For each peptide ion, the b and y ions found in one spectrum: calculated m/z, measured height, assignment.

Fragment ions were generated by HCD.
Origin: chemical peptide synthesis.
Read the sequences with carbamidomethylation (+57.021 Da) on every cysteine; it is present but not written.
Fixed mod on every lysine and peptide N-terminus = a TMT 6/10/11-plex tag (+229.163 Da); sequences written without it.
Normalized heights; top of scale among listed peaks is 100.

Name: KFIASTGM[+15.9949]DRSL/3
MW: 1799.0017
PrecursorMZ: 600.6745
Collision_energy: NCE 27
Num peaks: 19
132.102 5 y1
219.134 12 y2
294.218 27 b1(2+)
367.752 33 b2(2+)
375.235 55 y3
424.294 100 b3(2+)
459.812 61 b4(2+)
490.262 4 y4
503.328 31 b5(2+)
553.852 22 b6(2+)
582.363 12 b7(2+)
655.881 8 b8(2+)
694.319 6 y6
713.394 39 b9(2+)
791.445 11 b10(2+)
795.367 4 y7
882.399 12 y8
953.436 20 y9
1213.588 4 y11

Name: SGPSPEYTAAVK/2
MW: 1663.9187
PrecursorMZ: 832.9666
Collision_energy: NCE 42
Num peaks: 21
317.202 66 b1
374.224 56 b2
376.276 100 y1
471.276 6 b3
475.344 36 y2
546.381 29 y3
558.308 40 b4
617.418 20 y4
718.466 14 y5
784.404 26 b6
881.529 8 y6
947.467 10 b7
1010.572 1 y7
1048.515 9 b8
1107.625 7 y8
1119.552 9 b9
1190.589 7 b10
1194.657 1 y9
1289.657 2 b11
1291.710 2 y10
1348.731 2 y11

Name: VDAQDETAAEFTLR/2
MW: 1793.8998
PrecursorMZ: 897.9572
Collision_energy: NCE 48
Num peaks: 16
175.119 79 y1
288.203 14 y2
329.239 34 b1
389.251 7 y3
444.266 100 b2
515.303 30 b3
536.319 18 y4
643.361 29 b4
758.388 47 b5
807.436 3 y7
887.431 15 b6
908.484 3 y8
988.478 6 b7
1037.526 5 y9
1059.516 4 b8
1130.553 2 b9

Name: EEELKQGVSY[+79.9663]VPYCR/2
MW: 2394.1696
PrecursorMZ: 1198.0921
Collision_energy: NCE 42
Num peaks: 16
175.119 60 y1
335.150 36 y2
359.213 53 b1
488.255 59 b2
498.213 12 y3
595.266 100 y4
617.298 71 b3
636.864 11 b7(2+)
686.398 19 b8(2+)
694.334 15 y5
729.914 25 b9(2+)
1024.396 9 y7
1087.640 22 b5
1180.486 9 y9
1215.698 8 b6
1272.720 13 b7